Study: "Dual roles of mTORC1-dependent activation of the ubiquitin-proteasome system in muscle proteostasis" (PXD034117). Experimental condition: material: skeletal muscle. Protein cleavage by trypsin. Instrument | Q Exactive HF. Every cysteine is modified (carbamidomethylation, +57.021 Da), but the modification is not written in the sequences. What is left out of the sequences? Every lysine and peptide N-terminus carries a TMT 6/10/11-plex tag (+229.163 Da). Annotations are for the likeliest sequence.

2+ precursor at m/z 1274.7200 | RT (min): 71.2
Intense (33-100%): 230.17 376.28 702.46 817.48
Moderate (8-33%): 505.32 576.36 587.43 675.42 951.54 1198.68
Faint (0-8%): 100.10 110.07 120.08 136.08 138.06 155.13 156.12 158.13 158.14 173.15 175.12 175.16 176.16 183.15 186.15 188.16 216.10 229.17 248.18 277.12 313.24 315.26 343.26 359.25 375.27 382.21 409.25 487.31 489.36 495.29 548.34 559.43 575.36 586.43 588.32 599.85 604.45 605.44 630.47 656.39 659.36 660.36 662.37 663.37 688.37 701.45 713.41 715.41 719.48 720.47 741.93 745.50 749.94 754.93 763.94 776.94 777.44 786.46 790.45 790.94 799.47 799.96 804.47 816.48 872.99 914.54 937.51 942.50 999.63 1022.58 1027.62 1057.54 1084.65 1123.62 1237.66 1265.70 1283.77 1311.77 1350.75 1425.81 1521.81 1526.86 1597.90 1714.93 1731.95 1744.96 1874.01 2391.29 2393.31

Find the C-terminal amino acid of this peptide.
K, lysine.

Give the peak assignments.
y1 +K 376.28, y2 +E 505.32, y3 +A 576.36, y4 +V 675.42, y5 +E 804.47, y6 +F 951.54, y7 +A 1022.58, y8 +T 1123.62, y9 +N 1237.66, y10 +L 1350.75, y12 +GN 1521.81, y14 +PI 1731.95, b1 +K 587.43, b2 +D 702.46, b3 +D 817.48, b4 +P 914.54, b5 +I 1027.62, b6 +G 1084.65, b7 +N 1198.68, b8 +L 1311.77, b8(2+) 656.39, b9 +N 1425.81, b9(2+) 713.41, b10 +T 1526.86, b10(2+) 763.94, b11 +A 1597.90, b12 +F 1744.96, b12(2+) 872.99, b13 +E 1874.01, b13(2+) 937.51, y1-NH3 359.25, y2-H2O 487.31, y5-H2O 786.46, y14-NH3 1714.93, b10-H2O(2+) 754.93, b11-H2O(2+) 790.45, b11-NH3(2+) 790.94, a1 559.43, a5 999.63, a8 1283.77, precursor-H2O(2+) 1265.70, NT internal 216.10, FE internal 277.12, PIGN internal 382.21, PIGNL internal 495.29, imm F 120.08, intact tag 230.17

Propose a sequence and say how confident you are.
KDDPIGNLNTAFEVAEK (secure)